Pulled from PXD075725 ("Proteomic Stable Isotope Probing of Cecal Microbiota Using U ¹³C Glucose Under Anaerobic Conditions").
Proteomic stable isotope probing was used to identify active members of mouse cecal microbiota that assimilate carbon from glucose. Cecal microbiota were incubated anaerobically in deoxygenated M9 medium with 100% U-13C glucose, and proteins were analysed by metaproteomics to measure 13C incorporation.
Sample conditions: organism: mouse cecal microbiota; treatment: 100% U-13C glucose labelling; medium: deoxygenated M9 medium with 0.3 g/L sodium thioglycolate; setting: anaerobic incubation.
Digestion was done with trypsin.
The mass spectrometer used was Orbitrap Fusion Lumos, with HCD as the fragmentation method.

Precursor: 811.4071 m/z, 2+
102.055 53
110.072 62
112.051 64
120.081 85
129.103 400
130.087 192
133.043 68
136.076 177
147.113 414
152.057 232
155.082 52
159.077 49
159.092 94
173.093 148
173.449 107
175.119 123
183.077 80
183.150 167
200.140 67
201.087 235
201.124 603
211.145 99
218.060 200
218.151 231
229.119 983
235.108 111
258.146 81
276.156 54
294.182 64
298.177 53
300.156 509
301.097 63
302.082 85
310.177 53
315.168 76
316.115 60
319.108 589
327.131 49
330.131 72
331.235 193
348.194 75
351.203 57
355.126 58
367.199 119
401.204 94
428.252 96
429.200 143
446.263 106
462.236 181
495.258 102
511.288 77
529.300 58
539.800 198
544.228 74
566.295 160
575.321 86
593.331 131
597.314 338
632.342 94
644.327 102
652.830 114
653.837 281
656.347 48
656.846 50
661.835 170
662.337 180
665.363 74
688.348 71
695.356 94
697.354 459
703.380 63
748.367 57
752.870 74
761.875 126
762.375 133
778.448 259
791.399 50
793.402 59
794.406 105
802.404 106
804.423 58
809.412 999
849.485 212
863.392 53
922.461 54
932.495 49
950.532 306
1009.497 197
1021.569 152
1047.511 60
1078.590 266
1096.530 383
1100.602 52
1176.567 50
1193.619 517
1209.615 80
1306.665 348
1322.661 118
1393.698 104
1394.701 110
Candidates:
- VEAEN[Deamidated]GATAGKFDLAK, 0.99
Matched intensity: 57%
Backbone bonds with an ion: 14 of 15
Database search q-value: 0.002
Residues whose order the peaks leave open: G10-K11
Peak labels:
imm(E) 102.055
imm(F) 120.081
y1-18 129.103
y1-17 130.087
y1 147.113
int(AT-18) 155.082
int(AT) 173.093
int(EA-18) 183.077
y2-18 200.140
int(EA) 201.087
a2 201.124
y2 218.151
b2 229.119
b3 300.156
int(AEN[Deamidated]) 316.115
int(EAE) 330.131
y3 331.235
a4 401.204
y4-18 428.252
b4 429.200
y4 446.263
y10(2+) 511.288
y11(2+) 539.800
b5 544.228
y5-18 575.321
y5 593.331
y12(2+) 597.314
y13-18(2+) 652.830
y13(2+) 661.835
y13(2+)+i 662.337
y14-18(2+) 688.348
y14(2+) 697.354
y15-18(2+) 752.870
y15(2+) 761.875
y15(2+)+i 762.375
y7 778.448
parent-18(2+) 802.404
y8 849.485
y9 950.532
y10 1021.569
y11 1078.590
b12 1176.567
y12 1193.619
y13 1322.661
y14 1393.698
y14+i 1394.701